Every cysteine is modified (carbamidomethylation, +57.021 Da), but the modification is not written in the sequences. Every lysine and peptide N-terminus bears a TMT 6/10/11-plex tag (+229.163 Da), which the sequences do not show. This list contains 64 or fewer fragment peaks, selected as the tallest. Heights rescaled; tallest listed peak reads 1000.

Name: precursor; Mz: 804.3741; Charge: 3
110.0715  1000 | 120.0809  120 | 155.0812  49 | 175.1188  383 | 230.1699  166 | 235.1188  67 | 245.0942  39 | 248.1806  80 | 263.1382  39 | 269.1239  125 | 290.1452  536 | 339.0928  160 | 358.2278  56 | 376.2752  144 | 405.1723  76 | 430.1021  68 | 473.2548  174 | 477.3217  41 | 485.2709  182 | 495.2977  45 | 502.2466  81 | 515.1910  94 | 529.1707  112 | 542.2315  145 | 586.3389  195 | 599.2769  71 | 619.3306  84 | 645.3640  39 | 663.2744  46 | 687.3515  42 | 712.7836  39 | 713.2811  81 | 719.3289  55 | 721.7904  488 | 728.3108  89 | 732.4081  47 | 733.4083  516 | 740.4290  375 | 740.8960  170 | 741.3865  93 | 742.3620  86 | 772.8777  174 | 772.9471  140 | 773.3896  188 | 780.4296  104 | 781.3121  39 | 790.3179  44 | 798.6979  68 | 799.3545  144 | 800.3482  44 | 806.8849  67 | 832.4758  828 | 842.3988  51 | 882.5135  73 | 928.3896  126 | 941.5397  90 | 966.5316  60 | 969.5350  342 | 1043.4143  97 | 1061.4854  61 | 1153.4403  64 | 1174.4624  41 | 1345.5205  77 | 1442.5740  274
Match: QDIFVHPGNMDEAWHDDR, 0.99
PTMs: only the fixed ones
Monoisotopic mass: 2410.0963 Da
Mass error: +1.7 ppm
Share of listed intensity explained: 73%
Bond coverage: 16 of 17
Source protein: Ribonuclease R (rnr, A0ABX6N9Z5)
Species: Oceanidesulfovibrio marinus
Neutral mass: 2410.100 Da
Ions assigned:
175.1188: y1+ +R
290.1452: y2+ +D
405.1723: y3+ +D
542.2315: y4+ +H
728.3108: y5+ +W
799.3545: y6+ +A
928.3896: y7+ +E
1043.4143: y8+ +D
1174.4624: y9+ +M
1345.5205: y11+ +GN
1442.5740: y12+ +P
721.7904: y12++
790.3179: y13++ +H
358.2278: b1+ +Q
473.2548: b2+ +D
586.3389: b3+ +I
733.4083: b4+ +F
832.4758: b5+ +V
969.5350: b6+ +H
485.2709: b6++
619.3306: b9++ +PGN
742.3620: b11++ +MD
806.8849: b12++ +E
842.3988: b13++ +A
1061.4854: b16++ +WHD
712.7836: y12-H2O++
713.2811: y12-NH3++
781.3121: y13-H2O++
941.5397: a6+
798.6979: p-NH3+++
155.0812: int(PG)
235.1188: int(HP)
269.1239: int(PGN)
515.1910: int(PGNMD)
110.0715: imm H
120.0809: imm F
230.1699: whole tag

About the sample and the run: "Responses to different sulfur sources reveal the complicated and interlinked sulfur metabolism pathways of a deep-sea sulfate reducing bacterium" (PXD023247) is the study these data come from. Organism: Oceanidesulfovibrio marinus. Conditions of this sample: run type: fraction series; strain: CS1; material: cells. Digestion enzyme: trypsin. Instrument: Q Exactive Plus, HCD.